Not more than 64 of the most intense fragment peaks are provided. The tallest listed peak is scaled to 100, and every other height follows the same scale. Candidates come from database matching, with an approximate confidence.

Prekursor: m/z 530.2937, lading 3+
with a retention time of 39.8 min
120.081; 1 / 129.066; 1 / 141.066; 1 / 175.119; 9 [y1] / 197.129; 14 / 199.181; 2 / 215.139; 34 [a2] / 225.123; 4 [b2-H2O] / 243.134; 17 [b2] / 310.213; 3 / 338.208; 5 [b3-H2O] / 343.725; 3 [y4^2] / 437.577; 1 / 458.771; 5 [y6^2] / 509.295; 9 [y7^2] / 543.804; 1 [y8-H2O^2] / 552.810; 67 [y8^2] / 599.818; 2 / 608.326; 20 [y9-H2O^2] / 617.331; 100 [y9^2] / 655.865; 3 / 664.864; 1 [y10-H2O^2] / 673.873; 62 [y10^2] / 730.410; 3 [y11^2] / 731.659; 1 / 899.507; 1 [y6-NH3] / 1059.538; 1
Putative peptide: ELIESTTEK[GG]LRR
Probability: 99%
Modifications: a diglycine remnant of ubiquitin on K9 | Calculated mass: 1587.8580 Da | Mass error: +0.8 ppm | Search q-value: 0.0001 | Species: Mus musculus | Observed mass: 1587.859 Da

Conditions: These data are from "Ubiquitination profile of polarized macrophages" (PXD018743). Sample source (organism): Mus musculus. Conditions of this sample: material: macrophages; treatment: lipopolysaccharide; extract: K-ε-GG ubiquitin remnant peptide enrichment. Enzyme: trypsin. Which instrument and fragmentation? Q Exactive and HCD.